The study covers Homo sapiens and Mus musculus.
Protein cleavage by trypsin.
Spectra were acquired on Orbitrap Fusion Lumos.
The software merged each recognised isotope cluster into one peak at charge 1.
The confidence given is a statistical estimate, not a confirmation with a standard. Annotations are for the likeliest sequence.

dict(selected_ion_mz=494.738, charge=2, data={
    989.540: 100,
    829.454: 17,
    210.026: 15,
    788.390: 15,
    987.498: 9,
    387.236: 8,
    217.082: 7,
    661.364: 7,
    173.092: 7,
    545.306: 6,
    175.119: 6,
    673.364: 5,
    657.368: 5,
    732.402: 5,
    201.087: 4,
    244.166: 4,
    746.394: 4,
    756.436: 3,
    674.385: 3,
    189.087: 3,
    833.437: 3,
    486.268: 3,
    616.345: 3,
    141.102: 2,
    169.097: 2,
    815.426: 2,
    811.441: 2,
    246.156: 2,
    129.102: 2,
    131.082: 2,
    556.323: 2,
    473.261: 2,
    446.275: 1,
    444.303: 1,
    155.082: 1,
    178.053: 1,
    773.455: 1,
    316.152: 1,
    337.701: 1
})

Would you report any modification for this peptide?
None to report.

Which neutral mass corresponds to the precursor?
By the relation M = (m/z − 1.00728) × 2, M is 987.461 Da.

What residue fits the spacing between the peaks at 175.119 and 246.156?
Between the peaks lies a gap of 71.037, matching alanine (A), for which the residue mass is 71.037.

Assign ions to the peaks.
mz,ion
788.39,y8
173.09,a2
545.31,y5
175.12,y1
673.36,y7
201.09,b2
616.35,y6
246.16,y2

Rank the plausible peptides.
AEDGAGLEAR, confident, 99%

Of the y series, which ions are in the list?
y1, y2, y5, y6, y7 and y8.